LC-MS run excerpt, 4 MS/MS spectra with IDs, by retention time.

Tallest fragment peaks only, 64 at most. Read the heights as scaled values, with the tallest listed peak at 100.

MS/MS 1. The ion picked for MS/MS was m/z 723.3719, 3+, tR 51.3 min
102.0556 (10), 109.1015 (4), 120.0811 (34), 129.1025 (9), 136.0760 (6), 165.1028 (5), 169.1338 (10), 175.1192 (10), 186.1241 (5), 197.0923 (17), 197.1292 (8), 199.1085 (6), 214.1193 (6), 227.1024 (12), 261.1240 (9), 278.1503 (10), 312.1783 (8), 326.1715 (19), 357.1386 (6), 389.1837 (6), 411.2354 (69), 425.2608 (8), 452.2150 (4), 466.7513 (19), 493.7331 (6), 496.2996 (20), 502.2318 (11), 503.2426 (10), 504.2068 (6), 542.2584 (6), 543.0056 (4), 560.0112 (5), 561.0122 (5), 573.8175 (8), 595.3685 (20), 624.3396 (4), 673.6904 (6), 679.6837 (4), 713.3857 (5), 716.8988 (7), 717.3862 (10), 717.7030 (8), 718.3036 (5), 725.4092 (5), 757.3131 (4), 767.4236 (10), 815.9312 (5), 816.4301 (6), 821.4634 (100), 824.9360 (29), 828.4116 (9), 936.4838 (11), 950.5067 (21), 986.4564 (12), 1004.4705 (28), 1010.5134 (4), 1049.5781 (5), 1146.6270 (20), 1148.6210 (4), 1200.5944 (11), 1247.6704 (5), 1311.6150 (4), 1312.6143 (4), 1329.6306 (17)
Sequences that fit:
1. (+42.01)-MAFKDTGKTPVEPEVAIHR | 90%
Mass error: -7.2 ppm
Precursor neutral mass: 2167.094 Da
Residues whose order the peaks leave open: M1-K4, G7-K8, P13-E14
Ions assigned:
102.0556 10 immonium E
109.1015 4 ?
120.0811 34 immonium F
129.1025 9 ?
136.0760 6 ?
165.1028 5 ?
169.1338 10 int PV-CO
175.1192 10 y1
186.1241 5 int GK
197.0923 17 ?
197.1292 8 int PV
199.1085 6 int TP
214.1193 6 ?
227.1024 12 int EP
261.1240 9 ?
278.1503 10 ?
312.1783 8 y2
326.1715 19 int PVE
357.1386 6 ?
389.1837 6 ?
411.2354 69 y7²⁺
425.2608 8 y3
452.2150 4 ?
466.7513 19 y8-H2O²⁺
493.7331 6 ?
496.2996 20 y4
502.2318 11 ?
503.2426 10 b9-NH3²⁺
504.2068 6 ?
542.2584 6 ?
543.0056 4 ?
560.0112 5 ?
561.0122 5 ?
573.8175 8 y10²⁺
595.3685 20 y5
624.3396 4 y11²⁺
673.6904 6 ?
679.6837 4 ?
713.3857 5 ?
716.8988 7 y13²⁺
717.3862 10 ?
717.7030 8 p-NH3³⁺
718.3036 5 ?
725.4092 5 ?
757.3131 4 ?
767.4236 10 y14²⁺
815.9312 5 y15-H2O²⁺
816.4301 6 y15-NH3²⁺
821.4634 100 y7
824.9360 29 y15²⁺
828.4116 9 b15-NH3²⁺
936.4838 11 ?
950.5067 21 y8
986.4564 12 ?
1004.4705 28 ?
1010.5134 4 ?
1049.5781 5 y9
1146.6270 20 y10
1148.6210 4 ?
1200.5944 11 ?
1247.6704 5 y11
1311.6150 4 ?
1312.6143 4 ?
1329.6306 17 ?

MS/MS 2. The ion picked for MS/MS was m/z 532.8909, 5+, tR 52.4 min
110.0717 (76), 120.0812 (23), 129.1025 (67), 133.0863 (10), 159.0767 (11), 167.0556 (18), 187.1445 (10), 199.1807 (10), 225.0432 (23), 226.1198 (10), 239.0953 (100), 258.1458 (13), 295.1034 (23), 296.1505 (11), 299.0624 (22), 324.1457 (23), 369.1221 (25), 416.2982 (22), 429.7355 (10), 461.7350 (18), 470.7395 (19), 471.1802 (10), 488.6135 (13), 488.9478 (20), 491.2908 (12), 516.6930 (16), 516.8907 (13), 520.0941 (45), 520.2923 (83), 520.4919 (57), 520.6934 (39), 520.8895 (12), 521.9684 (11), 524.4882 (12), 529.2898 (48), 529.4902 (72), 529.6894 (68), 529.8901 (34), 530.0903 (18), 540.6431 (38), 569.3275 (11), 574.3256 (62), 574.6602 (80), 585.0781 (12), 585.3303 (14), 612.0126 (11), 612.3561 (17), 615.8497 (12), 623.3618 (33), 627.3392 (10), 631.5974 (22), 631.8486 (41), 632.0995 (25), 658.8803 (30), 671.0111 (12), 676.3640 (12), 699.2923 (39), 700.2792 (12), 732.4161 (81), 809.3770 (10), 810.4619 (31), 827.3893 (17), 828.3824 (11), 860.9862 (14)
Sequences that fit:
1. HWM(+15.99)LDKLTGVFAPRPSTGPHKLR | 99%
Mass error: +0.4 ppm
Precursor neutral mass: 2659.418 Da
Residues whose order the peaks leave open: H1-W2, L4-D5, G9-V10, P13-G18, P19-H20, K21-R23
Ions assigned:
110.0717 76 immonium H
120.0812 23 immonium F
129.1025 67 ?
133.0863 10 ?
159.0767 11 ?
167.0556 18 ?
187.1445 10 ?
199.1807 10 ?
225.0432 23 ?
226.1198 10 ?
239.0953 100 ?
258.1458 13 int TGV
295.1034 23 ?
296.1505 11 a2
299.0624 22 ?
324.1457 23 b2
369.1221 25 ?
416.2982 22 y3
429.7355 10 ?
461.7350 18 b7-H2O²⁺
470.7395 19 b7²⁺
471.1802 10 b3
488.6135 13 y13³⁺
488.9478 20 y13³⁺+i
491.2908 12 ?
516.6930 16 ?
516.8907 13 ?
520.0941 45 p-CH4SO⁵⁺
520.2923 83 p-CH4SO⁵⁺+i
520.4919 57 p-CH4SO⁵⁺+2i
520.6934 39 p-CH4SO⁵⁺+3i
520.8895 12 ?
521.9684 11 ?
524.4882 12 ?
529.2898 48 p-H2O⁵⁺
529.4902 72 p-NH3⁵⁺
529.6894 68 p-NH3⁵⁺+i
529.8901 34 p-NH3⁵⁺+2i
530.0903 18 p-NH3⁵⁺+3i
540.6431 38 y15³⁺
569.3275 11 ?
574.3256 62 y16³⁺
574.6602 80 y16³⁺+i
585.0781 12 ?
585.3303 14 ?
612.0126 11 ?
612.3561 17 ?
615.8497 12 ?
623.3618 33 y11²⁺
627.3392 10 ?
631.5974 22 ?
631.8486 41 ?
632.0995 25 ?
658.8803 30 y12²⁺
671.0111 12 b18³⁺
676.3640 12 ?
699.2923 39 b5
700.2792 12 ?
732.4161 81 y13²⁺
809.3770 10 b6-H2O
810.4619 31 y15²⁺
827.3893 17 b6
828.3824 11 ?
860.9862 14 y16²⁺

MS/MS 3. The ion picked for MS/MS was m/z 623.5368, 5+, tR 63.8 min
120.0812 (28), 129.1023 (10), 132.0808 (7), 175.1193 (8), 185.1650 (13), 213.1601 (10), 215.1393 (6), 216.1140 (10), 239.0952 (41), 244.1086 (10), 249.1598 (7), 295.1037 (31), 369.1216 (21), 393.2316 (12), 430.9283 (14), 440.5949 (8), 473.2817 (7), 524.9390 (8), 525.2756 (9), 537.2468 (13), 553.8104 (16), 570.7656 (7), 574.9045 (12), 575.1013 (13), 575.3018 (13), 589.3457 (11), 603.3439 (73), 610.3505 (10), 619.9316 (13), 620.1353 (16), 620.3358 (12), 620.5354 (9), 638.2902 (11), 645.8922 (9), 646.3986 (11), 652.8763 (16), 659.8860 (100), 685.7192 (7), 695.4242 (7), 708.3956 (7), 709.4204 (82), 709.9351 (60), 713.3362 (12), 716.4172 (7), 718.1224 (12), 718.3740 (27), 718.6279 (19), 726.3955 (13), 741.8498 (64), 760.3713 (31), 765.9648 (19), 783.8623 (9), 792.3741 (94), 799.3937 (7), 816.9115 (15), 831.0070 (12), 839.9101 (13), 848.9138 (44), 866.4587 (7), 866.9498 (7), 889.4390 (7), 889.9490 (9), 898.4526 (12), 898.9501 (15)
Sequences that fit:
1. ARGFFKKGDVVIVLTGWRPGSGFTNTM(+15.99)R | 90%
Mass error: +2.7 ppm
Precursor neutral mass: 3112.648 Da
Residues whose order the peaks leave open: A1-V10, W17-F23, N25-M27
Ions assigned:
120.0812 28 immonium F
129.1023 10 ?
132.0808 7 ?
175.1193 8 y1
185.1650 13 int VI-CO
213.1601 10 int VI
215.1393 6 int LT
216.1140 10 int GW-CO
239.0952 41 ?
244.1086 10 int GW
249.1598 7 ?
295.1037 31 ?
369.1216 21 ?
393.2316 12 ?
430.9283 14 ?
440.5949 8 ?
473.2817 7 b13³⁺
524.9390 8 ?
525.2756 9 ?
537.2468 13 y4
553.8104 16 b10²⁺
570.7656 7 ?
574.9045 12 ?
575.1013 13 ?
575.3018 13 ?
589.3457 11 ?
603.3439 73 b11²⁺
610.3505 10 ?
619.9316 13 p-H2O⁵⁺
620.1353 16 p-NH3⁵⁺
620.3358 12 p-NH3⁵⁺+i
620.5354 9 p-NH3⁵⁺+2i
638.2902 11 y5
645.8922 9 ?
646.3986 11 ?
652.8763 16 ?
659.8860 100 b12²⁺
685.7192 7 ?
695.4242 7 ?
708.3956 7 ?
709.4204 82 b13²⁺
709.9351 60 ?
713.3362 12 y12²⁺
716.4172 7 ?
718.1224 12 ?
718.3740 27 ?
718.6279 19 ?
726.3955 13 ?
741.8498 64 y13²⁺
760.3713 31 y14-CH4SO²⁺
765.9648 19 b14²⁺
783.8623 9 y14-NH3²⁺
792.3741 94 y14²⁺
799.3937 7 ?
816.9115 15 y15-CH4SO²⁺
831.0070 12 ?
839.9101 13 y15-H2O²⁺
848.9138 44 y15²⁺
866.4587 7 ?
866.9498 7 ?
889.4390 7 y16-H2O²⁺
889.9490 9 ?
898.4526 12 y16²⁺
898.9501 15 y16²⁺+i

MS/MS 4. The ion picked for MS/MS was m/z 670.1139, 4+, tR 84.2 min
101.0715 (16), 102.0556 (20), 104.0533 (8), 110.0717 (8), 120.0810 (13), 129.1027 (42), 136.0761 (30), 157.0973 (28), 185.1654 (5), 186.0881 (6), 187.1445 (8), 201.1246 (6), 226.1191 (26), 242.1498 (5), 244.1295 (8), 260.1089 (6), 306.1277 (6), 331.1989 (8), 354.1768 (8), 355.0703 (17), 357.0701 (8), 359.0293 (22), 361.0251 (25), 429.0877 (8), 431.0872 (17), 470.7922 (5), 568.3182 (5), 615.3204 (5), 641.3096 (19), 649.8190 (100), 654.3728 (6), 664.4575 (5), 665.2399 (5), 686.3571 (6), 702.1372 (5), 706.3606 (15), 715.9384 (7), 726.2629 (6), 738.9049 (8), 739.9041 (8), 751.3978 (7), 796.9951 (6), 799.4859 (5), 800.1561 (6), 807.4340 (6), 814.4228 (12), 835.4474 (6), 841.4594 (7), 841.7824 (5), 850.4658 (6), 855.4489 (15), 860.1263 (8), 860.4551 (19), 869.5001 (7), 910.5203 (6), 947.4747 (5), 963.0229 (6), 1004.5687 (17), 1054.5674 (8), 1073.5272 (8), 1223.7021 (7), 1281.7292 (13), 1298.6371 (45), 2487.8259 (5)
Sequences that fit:
1. VGSLIFHTIGQLLPQQMQAFHSPK | 90%
Mass error: +2.0 ppm
Precursor neutral mass: 2676.426 Da
Residues whose order the peaks leave open: L4-I9, G10-L12, P14-Q15, Q16-M17, F20-H21, S22-K24
Ions assigned:
101.0715 16 immonium Q
102.0556 20 ?
104.0533 8 immonium M
110.0717 8 immonium H
120.0810 13 immonium F
129.1027 42 a2
136.0761 30 ?
157.0973 28 b2
185.1654 5 ?
186.0881 6 int GQ
187.1445 8 ?
201.1246 6 int SL
226.1191 26 b3-H2O
242.1498 5 int QL
244.1295 8 b3
260.1089 6 int QM
306.1277 6 ?
331.1989 8 y3
354.1768 8 int PQQ
355.0703 17 ?
357.0701 8 ?
359.0293 22 ?
361.0251 25 ?
429.0877 8 ?
431.0872 17 ?
470.7922 5 ?
568.3182 5 b11-H2O²⁺
615.3204 5 y5
641.3096 19 y11-NH3²⁺
649.8190 100 y11²⁺
654.3728 6 ?
664.4575 5 ?
665.2399 5 ?
686.3571 6 y6
702.1372 5 ?
706.3606 15 y12²⁺
715.9384 7 ?
726.2629 6 ?
738.9049 8 ?
739.9041 8 ?
751.3978 7 ?
796.9951 6 ?
799.4859 5 ?
800.1561 6 ?
807.4340 6 ?
814.4228 12 y7
835.4474 6 ?
841.4594 7 ?
841.7824 5 ?
850.4658 6 ?
855.4489 15 y15²⁺
860.1263 8 y23³⁺
860.4551 19 y23³⁺+i
869.5001 7 ?
910.5203 6 ?
947.4747 5 ?
963.0229 6 ?
1004.5687 17 ?
1054.5674 8 ?
1073.5272 8 y9
1223.7021 7 ?
1281.7292 13 ?
1298.6371 45 y11
2487.8259 5 ?

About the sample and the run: Sample species: Homo sapiens. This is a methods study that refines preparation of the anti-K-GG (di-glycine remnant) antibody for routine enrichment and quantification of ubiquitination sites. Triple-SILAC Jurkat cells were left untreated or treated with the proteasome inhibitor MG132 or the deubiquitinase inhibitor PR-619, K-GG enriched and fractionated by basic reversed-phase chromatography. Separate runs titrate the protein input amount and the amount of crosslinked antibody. Digested with trypsin. Fragmentation technique: HCD.